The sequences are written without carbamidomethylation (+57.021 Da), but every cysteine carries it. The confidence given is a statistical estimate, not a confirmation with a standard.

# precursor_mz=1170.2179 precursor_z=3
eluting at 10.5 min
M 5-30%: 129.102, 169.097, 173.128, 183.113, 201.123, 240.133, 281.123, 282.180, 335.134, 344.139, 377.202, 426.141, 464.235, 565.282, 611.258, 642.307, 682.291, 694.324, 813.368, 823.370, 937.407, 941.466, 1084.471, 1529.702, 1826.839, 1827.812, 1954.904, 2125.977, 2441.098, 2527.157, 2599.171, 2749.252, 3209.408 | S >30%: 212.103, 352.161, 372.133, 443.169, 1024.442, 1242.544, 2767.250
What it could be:
* ISVPNCAPAASSLDGNKPAESSLAFSNEETSTEK [99%]
Modified residues: only the fixed ones; Formula: C146H234N40O58S; Calculated monoisotopic mass: 3507.6311 Da; Bonds covered: 17 of 33; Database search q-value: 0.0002; Measured neutral mass: 3507.632 Da; Residues whose order the peaks leave open: I1-S2, P4-A7, P8-A9, A10-S11, S12-D14, G15-N16, P18-E20, S21-L23, A24-F25, T32-K34
Matched peaks: 377.202 y3, 464.235 y4, 565.282 y5, 694.324 y6, 823.370 y7, 937.407 y8, 1024.442 y9, 1242.544 y11, 1529.702 y14, 1826.839 y17, 1954.904 y18, 2125.977 y20, 2441.098 y23, 2599.171 y25, 2767.250 y27, 3209.408 y31, 201.123 b2, 129.102 y1-18, 2749.252 y27-18, 183.113 b2-18, 282.180 b3-18, 173.128 a2, 169.097 int(AP), 212.103 int(PN), 240.133 int(APA), 372.133 int(PNC), 443.169 int(PNCA), 611.258 int(PNCAPA)

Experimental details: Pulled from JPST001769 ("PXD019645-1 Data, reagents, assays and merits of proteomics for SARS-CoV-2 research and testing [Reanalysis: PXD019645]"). The data also served to build spectral libraries for DIA and PRM assays of SARS-CoV-2 proteins. Proteolysis was carried out with trypsin. Measurements were performed with Orbitrap Fusion Lumos as the instrument.